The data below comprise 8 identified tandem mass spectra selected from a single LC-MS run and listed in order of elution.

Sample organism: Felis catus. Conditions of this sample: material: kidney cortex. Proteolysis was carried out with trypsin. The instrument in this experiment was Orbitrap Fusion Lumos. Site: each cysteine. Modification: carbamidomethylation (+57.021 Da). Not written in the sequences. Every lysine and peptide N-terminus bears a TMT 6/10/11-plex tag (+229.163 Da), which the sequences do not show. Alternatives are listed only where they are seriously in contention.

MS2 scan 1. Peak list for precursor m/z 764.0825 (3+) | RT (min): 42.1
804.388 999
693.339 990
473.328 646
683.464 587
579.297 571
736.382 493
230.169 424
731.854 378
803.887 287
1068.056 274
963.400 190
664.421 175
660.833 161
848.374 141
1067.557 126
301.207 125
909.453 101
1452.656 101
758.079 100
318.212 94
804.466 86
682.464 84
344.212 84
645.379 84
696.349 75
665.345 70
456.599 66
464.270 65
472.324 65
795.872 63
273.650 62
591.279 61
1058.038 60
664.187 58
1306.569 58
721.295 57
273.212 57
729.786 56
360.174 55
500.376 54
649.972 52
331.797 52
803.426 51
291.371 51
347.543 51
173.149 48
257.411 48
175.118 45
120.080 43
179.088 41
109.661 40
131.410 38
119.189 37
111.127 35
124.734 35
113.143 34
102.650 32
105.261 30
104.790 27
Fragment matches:
y2 +PK: 473.328
y4 +PL: 683.464
y8²⁺: 664.421
b1 +N: 344.212
b3 +SC: 591.279
b6 +AAD: 848.374
b7 +D: 963.400
b8²⁺ +K: 660.833
b9²⁺ +A: 696.349
b11²⁺ +TD: 804.388
b13²⁺ +PL: 909.453
b11-NH3²⁺: 795.872
parent-H2O³⁺: 758.079
int. DKAT: 645.379
tag ion: 230.169
Peptide call: NSCAADDKATDPLPK (very high)
Modifications: only the fixed ones
Precursor error: +0.6 ppm
Backbone bonds with an ion: 8 of 14

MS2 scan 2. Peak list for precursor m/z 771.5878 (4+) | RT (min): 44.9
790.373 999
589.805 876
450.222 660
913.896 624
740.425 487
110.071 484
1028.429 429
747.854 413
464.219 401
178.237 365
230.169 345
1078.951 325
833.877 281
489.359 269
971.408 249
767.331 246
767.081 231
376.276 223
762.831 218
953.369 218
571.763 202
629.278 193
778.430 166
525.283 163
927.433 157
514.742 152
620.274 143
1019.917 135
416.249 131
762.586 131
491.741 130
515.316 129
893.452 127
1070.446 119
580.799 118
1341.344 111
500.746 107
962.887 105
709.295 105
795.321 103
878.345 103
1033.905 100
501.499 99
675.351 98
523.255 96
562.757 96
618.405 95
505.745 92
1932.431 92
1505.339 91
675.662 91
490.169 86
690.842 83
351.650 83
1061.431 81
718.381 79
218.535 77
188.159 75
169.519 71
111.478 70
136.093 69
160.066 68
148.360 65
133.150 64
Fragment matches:
y1 +K: 376.276
y2 +L: 489.359
y3 +E: 618.405
y4 +C: 778.430
y5 +D: 893.452
y6²⁺ +R: 525.283
y7²⁺ +E: 589.805
y10²⁺ +NSD: 747.854
y12²⁺ +GD: 833.877
y13²⁺ +C: 913.896
y14²⁺ +D: 971.408
y15²⁺ +N: 1028.429
y16²⁺ +T: 1078.951
b1 +W: 416.249
b2 +V: 515.316
b3 +C: 675.351
b4 +D: 790.373
b5 +H: 927.433
b5²⁺: 464.219
b6²⁺ +T: 514.742
b7²⁺ +N: 571.763
b8²⁺ +D: 629.278
b9²⁺ +C: 709.295
b11²⁺ +GD: 795.321
b14²⁺ +NSD: 953.369
y7-H2O²⁺: 580.799
y14-NH3²⁺: 962.887
y15-NH3²⁺: 1019.917
y16-NH3²⁺: 1070.446
b7-H2O²⁺: 562.757
b8-H2O²⁺: 620.274
parent-H2O⁴⁺: 767.081
parent-NH3⁴⁺: 767.331
H immonium: 110.071
tag ion: 230.169
Peptide call: WVCDHTNDCGDNSDERDCELK (very high)
Modifications: only the fixed ones
Precursor error: +0.0 ppm
Backbone bonds with an ion: 17 of 20

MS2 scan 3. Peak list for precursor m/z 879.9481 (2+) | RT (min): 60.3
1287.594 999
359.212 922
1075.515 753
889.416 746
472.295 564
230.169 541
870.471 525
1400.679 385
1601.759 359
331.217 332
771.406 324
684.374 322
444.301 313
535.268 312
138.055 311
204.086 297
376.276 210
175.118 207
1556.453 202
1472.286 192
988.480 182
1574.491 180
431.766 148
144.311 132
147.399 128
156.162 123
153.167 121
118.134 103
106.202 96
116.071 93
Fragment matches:
y1 +R: 175.118
y4 +CTV: 535.268
y7 +PQE: 889.416
y8 +V: 988.480
y9 +S: 1075.515
y11 +PD: 1287.594
y12 +L: 1400.679
b1 +E: 359.212
b2 +L: 472.295
b4 +PD: 684.374
b5 +S: 771.406
b6 +V: 870.471
a1: 331.217
a2: 444.301
tag ion: 230.169
Peptide call: ELPDSVPQECTVR (very high)
Modifications: only the fixed ones
Precursor error: -0.3 ppm
Backbone bonds with an ion: 7 of 12

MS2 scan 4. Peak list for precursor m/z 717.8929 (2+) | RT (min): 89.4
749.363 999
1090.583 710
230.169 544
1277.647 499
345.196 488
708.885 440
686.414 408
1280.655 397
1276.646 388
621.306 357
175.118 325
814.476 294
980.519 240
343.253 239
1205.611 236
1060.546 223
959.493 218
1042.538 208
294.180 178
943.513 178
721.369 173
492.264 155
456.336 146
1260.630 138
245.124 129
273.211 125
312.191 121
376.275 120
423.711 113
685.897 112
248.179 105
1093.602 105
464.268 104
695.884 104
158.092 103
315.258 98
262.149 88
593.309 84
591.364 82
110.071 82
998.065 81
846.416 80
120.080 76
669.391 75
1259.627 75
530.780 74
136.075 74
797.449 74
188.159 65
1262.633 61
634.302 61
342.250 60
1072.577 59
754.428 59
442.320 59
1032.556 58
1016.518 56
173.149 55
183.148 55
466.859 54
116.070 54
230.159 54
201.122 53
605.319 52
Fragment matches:
y1 +R: 175.118
y2 +S: 262.149
y6: 686.414
y7 +Q: 814.476
y8 +E: 943.513
y9 +F: 1090.583
b1 +D: 345.196
b2 +F: 492.264
b3 +E: 621.306
b4 +Q: 749.363
b5 +P: 846.416
b6 +L: 959.493
b7 +T: 1060.546
y1-NH3: 158.092
y2-NH3: 245.124
y6-NH3: 669.391
y7-NH3: 797.449
y9-H2O: 1072.577
b7-H2O: 1042.538
a2: 464.268
a3: 593.309
a4: 721.369
a7: 1032.556
parent-H2O²⁺: 708.885
int. IS: 201.122
int. PLT-H2O: 294.180
int. PLT: 312.191
F immonium: 120.080
tag ion: 230.169
Peptide call: DFEQPLTISR (very high)
Modifications: only the fixed ones
Precursor error: -0.3 ppm
Backbone bonds with an ion: 9 of 9

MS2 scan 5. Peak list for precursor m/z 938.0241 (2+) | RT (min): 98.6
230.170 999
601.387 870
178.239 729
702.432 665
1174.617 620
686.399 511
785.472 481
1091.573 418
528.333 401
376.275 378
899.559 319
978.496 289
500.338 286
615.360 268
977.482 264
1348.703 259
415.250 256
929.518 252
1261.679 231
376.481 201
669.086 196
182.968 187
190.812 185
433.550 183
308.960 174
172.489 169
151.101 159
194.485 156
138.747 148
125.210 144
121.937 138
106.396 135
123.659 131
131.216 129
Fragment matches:
y1 +K: 376.275
y3 +PQ: 601.387
y4 +T: 702.432
y6 +CD: 977.482
b2 +AN: 415.250
b3 +I: 528.333
b4 +S: 615.360
b5 +A: 686.399
b6 +V: 785.472
a3: 500.338
parent-NH3²⁺: 929.518
tag ion: 230.170
Peptide call: ANISAVICDTPQK (very high)
Modifications: only the fixed ones
Precursor error: -0.0 ppm
Backbone bonds with an ion: 9 of 12

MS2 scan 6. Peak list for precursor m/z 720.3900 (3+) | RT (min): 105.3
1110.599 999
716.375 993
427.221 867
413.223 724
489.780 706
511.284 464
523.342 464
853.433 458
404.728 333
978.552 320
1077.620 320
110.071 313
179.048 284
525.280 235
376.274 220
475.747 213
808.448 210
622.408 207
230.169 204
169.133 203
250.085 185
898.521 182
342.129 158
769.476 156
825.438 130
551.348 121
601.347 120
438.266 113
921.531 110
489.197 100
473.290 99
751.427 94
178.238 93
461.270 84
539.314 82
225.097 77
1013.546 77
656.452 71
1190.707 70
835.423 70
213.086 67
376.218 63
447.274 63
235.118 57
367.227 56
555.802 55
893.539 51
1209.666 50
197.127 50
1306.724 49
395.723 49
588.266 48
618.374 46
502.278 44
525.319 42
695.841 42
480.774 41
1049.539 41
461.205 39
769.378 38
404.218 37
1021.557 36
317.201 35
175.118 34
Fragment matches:
y1 +K: 376.274
y2 +F: 523.342
y3 +V: 622.408
y4 +F: 769.476
y5 +E: 898.521
y6 +D: 1013.546
y7 +P: 1110.599
y7²⁺: 555.802
y8 +V: 1209.666
y9 +P: 1306.724
b1 +S: 317.201
b3 +GV: 473.290
b4 +Q: 601.347
b5 +D: 716.375
b6 +H: 853.433
b6²⁺: 427.221
b7²⁺ +P: 475.747
b8²⁺ +V: 525.280
b11²⁺ +PDE: 695.841
b12²⁺ +F: 769.378
b6-H2O: 835.423
a6: 825.438
int. PV-CO: 169.133
int. PV: 197.127
int. PD: 213.086
int. HP: 235.118
int. PDE: 342.129
int. PDEF: 489.197
int. PDEFV: 588.266
H immonium: 110.071
tag ion: 230.169
Peptide call: SGVQDHPVPDEFVFK (very high)
Modifications: only the fixed ones
Precursor error: +0.8 ppm
Backbone bonds with an ion: 13 of 14

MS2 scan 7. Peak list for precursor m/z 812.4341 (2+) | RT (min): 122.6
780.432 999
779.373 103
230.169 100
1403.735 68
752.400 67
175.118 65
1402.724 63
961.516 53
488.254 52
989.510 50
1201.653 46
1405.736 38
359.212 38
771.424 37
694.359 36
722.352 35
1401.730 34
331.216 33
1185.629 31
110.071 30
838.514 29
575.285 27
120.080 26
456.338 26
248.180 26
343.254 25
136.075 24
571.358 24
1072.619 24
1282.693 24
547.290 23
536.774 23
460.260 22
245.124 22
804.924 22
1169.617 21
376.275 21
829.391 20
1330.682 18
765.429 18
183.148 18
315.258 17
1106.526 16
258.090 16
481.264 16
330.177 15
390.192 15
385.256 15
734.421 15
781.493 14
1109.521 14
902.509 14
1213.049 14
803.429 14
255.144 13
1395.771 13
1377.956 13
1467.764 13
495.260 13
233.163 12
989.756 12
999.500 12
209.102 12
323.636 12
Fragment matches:
y1 +R: 175.118
y8: 902.509
b1 +E: 359.212
b2 +E: 488.254
b3 +S: 575.285
b4 +F: 722.352
b5 +G: 779.373
b7 +PI: 989.510
y2-NH3: 245.124
y5-CH4SO: 571.358
y7-CH4SO: 781.493
y8-CH4SO: 838.514
y11-CH4SO: 1201.653
b9-CH4SO: 1185.629
a1: 331.216
a2: 460.260
a3: 547.290
a4: 694.359
a7: 961.516
parent-CH4SO²⁺: 780.432
parent-H2O²⁺: 803.429
F immonium: 120.080
tag ion: 230.169
Peptide call: EESFGPIM(ox)IISR (very high)
Modifications: oxidation on M8
Precursor error: -0.3 ppm
Backbone bonds with an ion: 7 of 11
Further peaks fit a co-eluting peptide: LIVAVEQEEIPR, 2+, precursor 812.98. Ions: y3 385.256, b2 456.338, y8 999.500, y10 1169.617, y11 1282.693

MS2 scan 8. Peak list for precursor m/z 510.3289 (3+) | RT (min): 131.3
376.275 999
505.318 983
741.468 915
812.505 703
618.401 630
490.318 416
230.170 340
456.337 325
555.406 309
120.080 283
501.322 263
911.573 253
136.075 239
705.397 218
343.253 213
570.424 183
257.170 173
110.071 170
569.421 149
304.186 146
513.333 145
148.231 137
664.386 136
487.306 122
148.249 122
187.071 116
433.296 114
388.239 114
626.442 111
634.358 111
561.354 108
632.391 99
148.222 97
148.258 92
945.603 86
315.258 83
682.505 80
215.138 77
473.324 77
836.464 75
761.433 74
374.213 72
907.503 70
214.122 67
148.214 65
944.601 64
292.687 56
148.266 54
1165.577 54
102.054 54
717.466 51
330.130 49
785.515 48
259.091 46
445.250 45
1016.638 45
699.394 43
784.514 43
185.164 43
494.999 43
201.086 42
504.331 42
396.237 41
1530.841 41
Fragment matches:
y1 +K: 376.275
y2 +E: 505.318
y3 +I: 618.401
y4 +V: 717.466
b1 +L: 343.253
b2 +L: 456.337
b3 +V: 555.406
b4 +A: 626.442
b5 +D: 741.468
b6 +A: 812.505
b7 +V: 911.573
y2-H2O: 487.306
a1: 315.258
a6: 784.514
int. AD: 187.071
E immonium: 102.054
tag ion: 230.170
Peptide call: LLVADAVIEK (very high)
Modifications: only the fixed ones
Precursor error: +0.5 ppm
Backbone bonds with an ion: 9 of 9